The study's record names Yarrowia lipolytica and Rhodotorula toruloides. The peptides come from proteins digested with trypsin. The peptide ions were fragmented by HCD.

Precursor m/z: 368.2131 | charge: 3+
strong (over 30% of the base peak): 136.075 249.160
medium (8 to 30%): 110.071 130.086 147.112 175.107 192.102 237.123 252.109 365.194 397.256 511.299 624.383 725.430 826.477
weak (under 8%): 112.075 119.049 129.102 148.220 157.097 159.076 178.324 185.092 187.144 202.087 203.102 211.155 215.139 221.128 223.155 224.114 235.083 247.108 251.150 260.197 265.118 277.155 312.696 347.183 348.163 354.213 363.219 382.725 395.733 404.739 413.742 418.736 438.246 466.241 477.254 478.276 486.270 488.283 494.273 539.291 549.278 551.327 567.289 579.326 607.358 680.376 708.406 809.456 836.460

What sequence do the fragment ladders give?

The neutral mass of the precursor (m/z 368.2131, 3+) is 1101.617 Da.

Reading the y ions from the C-terminus, with water plus a proton (19.018) as the start:
y1 147.112: +128.094 = K
y2 260.197: +113.085 = L/I
y3 397.256: +137.059 = H
y4 511.299: +114.043 = N
y5 624.383: +113.084 = L/I
y6 725.430: +101.047 = T
y7 826.477: +101.047 = T
Last y -> MH+ (whole peptide): 276.15 = perhaps L/I + Y (order unknown)

What the steps support is [gap 276.15]TTLNHLK; they leave the rest open. Read L as L or I.

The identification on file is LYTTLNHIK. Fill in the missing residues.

276.15 = LY (calculated 276.147)
Peptide mass: 1101.618 Da (calculated).

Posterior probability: 95%
Other possibilities: LYTTLNHLK: 5%
Fragment matches (best match):
147.11 → y1
260.20 → y2
397.26 → y3
511.30 → y4
624.38 → y5
312.70 → y5++
725.43 → y6
363.22 → y6++
826.48 → y7
413.74 → y7++
277.16 → b2
129.10 → y1-H2O
130.09 → y1-NH3
494.27 → y4-NH3
607.36 → y5-NH3
708.41 → y6-NH3
354.21 → y6-H2O++
809.46 → y7-NH3
404.74 → y7-H2O++
486.27 → y8-H2O++
249.16 → a2
175.11 → internal TT-CO
185.09 → internal TT-H2O
187.14 → internal TL-CO
203.10 → internal TT
215.14 → internal TL
223.16 → internal HI-CO
224.11 → internal NH-CO
237.12 → internal YT-CO
247.11 → internal YT-H2O
251.15 → internal HI
252.11 → internal NH
265.12 → internal YT
365.19 → internal LNH
466.24 → internal TLNH
478.28 → internal LNHI
110.07 → H immonium
136.08 → Y immonium